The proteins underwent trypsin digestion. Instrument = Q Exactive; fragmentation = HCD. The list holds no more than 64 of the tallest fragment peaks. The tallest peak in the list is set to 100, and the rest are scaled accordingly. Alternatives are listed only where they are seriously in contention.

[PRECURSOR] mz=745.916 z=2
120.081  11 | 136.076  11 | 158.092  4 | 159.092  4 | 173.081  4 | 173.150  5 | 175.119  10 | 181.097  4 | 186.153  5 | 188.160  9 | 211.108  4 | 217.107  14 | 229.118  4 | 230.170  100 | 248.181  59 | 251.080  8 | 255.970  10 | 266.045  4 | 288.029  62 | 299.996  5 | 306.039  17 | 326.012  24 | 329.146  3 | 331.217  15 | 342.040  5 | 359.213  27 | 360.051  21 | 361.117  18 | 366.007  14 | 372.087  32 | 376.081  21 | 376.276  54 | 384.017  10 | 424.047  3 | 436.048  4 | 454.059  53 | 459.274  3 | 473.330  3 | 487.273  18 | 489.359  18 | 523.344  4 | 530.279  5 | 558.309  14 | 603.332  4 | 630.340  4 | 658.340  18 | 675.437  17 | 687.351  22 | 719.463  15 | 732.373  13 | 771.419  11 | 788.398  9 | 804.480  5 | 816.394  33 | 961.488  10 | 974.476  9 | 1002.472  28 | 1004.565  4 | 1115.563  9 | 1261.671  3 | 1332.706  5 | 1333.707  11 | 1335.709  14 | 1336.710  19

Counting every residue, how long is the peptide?
It has 8 residues.

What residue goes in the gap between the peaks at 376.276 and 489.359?
Gap: 113.083 | Match: leucine or isoleucine (L/I) | Residue mass: 113.084

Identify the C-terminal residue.
Lysine [K].

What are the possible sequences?
(tmt)-EQAEEWLK(tmt), probability 99%

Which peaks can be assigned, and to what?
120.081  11 n/a | 136.076  11 n/a | 158.092  4 n/a | 159.092  4 W immonium | 173.081  4 n/a | 173.150  5 n/a | 175.119  10 n/a | 181.097  4 n/a | 186.153  5 n/a | 188.160  9 n/a | 211.108  4 n/a | 217.107  14 n/a | 229.118  4 n/a | 230.170  100 intact tag | 248.181  59 n/a | 251.080  8 n/a | 255.970  10 n/a | 266.045  4 n/a | 288.029  62 n/a | 299.996  5 n/a | 306.039  17 n/a | 326.012  24 n/a | 329.146  3 int. QAE | 331.217  15 a1 | 342.040  5 n/a | 359.213  27 b1 | 360.051  21 n/a | 361.117  18 n/a | 366.007  14 n/a | 372.087  32 n/a | 376.081  21 n/a | 376.276  54 y1 | 384.017  10 n/a | 424.047  3 n/a | 436.048  4 n/a | 454.059  53 n/a | 459.274  3 a2 | 473.330  3 n/a | 487.273  18 b2 | 489.359  18 y2 | 523.344  4 n/a | 530.279  5 n/a | 558.309  14 b3 | 603.332  4 n/a | 630.340  4 n/a | 658.340  18 n/a | 675.437  17 y3 | 687.351  22 b4 | 719.463  15 n/a | 732.373  13 n/a | 771.419  11 n/a | 788.398  9 a5 | 804.480  5 y4 | 816.394  33 b5 | 961.488  10 n/a | 974.476  9 a6 | 1002.472  28 b6 | 1004.565  4 y6 | 1115.563  9 b7 | 1261.671  3 n/a | 1332.706  5 n/a | 1333.707  11 n/a | 1335.709  14 n/a | 1336.710  19 n/a